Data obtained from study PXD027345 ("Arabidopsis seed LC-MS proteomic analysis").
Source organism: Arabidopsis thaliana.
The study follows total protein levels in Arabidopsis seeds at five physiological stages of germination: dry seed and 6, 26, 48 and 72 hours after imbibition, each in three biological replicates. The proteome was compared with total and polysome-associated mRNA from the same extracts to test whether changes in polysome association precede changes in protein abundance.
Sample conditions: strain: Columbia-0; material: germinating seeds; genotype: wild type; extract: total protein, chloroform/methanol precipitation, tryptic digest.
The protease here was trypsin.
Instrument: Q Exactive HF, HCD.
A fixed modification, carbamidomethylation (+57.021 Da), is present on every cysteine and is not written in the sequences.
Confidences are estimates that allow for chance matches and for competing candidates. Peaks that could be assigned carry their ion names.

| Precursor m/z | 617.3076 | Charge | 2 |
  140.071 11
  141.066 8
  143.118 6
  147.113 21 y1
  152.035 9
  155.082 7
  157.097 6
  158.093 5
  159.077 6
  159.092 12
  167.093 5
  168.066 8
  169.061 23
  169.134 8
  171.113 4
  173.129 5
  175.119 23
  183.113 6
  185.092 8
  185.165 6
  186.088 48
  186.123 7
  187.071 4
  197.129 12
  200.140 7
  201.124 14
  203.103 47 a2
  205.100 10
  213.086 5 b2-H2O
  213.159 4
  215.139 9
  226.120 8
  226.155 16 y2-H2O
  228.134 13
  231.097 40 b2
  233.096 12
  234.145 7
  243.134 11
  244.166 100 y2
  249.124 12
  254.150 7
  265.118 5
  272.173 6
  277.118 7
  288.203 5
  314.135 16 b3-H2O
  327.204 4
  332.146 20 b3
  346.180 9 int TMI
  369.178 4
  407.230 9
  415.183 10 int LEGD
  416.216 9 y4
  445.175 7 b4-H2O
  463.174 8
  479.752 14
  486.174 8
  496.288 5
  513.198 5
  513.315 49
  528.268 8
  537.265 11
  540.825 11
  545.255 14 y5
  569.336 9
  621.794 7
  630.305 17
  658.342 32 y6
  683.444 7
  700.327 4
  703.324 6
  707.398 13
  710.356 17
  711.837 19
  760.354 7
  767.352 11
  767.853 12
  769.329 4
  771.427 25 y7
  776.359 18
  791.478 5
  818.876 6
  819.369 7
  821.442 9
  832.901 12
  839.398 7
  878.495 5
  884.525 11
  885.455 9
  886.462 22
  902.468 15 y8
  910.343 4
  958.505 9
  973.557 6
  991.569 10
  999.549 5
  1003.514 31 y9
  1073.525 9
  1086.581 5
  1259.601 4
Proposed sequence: TETMILEGDPK
Chance of being right: 99%
Theoretical neutral mass: 1232.5959 Da | Explained intensity: 34% | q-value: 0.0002 | Observed mass: 1232.601 Da